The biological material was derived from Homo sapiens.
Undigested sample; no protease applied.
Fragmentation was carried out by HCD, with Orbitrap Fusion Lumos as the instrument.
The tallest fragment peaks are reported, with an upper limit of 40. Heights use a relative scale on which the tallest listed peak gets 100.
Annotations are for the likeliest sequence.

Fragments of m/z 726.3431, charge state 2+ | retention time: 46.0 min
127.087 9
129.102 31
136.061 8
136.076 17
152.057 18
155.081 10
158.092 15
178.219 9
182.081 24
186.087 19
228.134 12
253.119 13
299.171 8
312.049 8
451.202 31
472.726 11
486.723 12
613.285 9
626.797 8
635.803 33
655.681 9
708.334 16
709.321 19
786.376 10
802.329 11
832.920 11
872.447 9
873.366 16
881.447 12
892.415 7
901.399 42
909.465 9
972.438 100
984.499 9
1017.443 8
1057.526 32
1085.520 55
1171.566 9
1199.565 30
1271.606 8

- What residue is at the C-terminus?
  Y, tyrosine.

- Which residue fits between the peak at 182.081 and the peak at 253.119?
  The gap amounts to 71.038; the matching residue is alanine (A) at residue mass 71.037.

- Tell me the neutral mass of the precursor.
  The m/z less the proton mass (1.00728), all multiplied by 2, is 1450.672 Da.

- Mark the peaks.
  182.081 = y1, 253.119 = y2, 786.376 = b7, 901.399 = b8, 451.202 = b8++, 972.438 = b9, 486.723 = b9++, 1085.520 = b10, 1199.565 = b11, 635.803 = b12++, 626.797 = b12-H2O++, 1057.526 = a10, 1171.566 = a11, 158.092 = int(AN-CO), 186.087 = int(AN), 228.134 = int(LN), 299.171 = int(ALN), 136.076 = Imm-Y

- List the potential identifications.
  VSEREANDALNAY
Estimated probability: 0.99
Also possible: none

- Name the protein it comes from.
  Integrator complex subunit 3 (INTS3, Q68E01), residues 66 to 78.

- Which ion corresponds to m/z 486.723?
  The ion observed at m/z 486.723 is b9++. It represents the first 9 residues (VSEREANDA), charge 2+.